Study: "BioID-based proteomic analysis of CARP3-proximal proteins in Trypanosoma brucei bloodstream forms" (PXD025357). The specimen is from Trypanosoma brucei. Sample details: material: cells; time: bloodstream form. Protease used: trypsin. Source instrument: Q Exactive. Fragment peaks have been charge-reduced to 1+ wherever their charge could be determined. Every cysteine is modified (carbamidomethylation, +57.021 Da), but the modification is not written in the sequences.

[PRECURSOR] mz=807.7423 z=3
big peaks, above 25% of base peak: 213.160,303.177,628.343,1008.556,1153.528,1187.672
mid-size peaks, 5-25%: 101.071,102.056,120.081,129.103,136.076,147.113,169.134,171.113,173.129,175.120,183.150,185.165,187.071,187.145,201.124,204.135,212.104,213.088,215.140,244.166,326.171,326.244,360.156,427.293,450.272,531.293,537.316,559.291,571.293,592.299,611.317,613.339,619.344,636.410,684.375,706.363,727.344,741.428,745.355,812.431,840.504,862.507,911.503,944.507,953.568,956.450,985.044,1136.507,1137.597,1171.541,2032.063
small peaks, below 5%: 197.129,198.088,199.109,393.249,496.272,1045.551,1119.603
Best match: TPLMQSSPNQSIEPVGAAYFVGK
ID confidence: 0.99
Calculated monoisotopic mass: 2420.2046 Da; Precursor error: +0.2 ppm; Intensity explained: 38%; Bond coverage: 14 of 22; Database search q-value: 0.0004; Source protein: Intraflagellar transport protein 140 (Tb10.61.2260, Q388F5); Protein positions: 1220-1242; Organism: Trypanosoma brucei; Neutral mass: 2420.205 Da
Peak identities: y(1) = 147.113, y(2) = 204.135, y(4) = 450.272, y(5) = 613.339, y(6) = 684.375, y(8) = 812.431, y(9) = 911.503, y(10) = 1008.556, y(11) = 1137.597, b(2) = 199.109, b(5) = 571.293, b(7) = 745.355, b(9) = 956.450, b(11) = 1171.541, y(1)-18 = 129.103, y(10)-17^2 = 496.272, y(11)-18 = 1119.603, b(7)-18 = 727.344, b(11)-18 = 1153.528, a(2) = 171.113, int(EPV) = 326.171, int(PVGAAY) = 559.291, imm(Q) = 101.071, imm(E) = 102.056, imm(F) = 120.081, imm(Y) = 136.076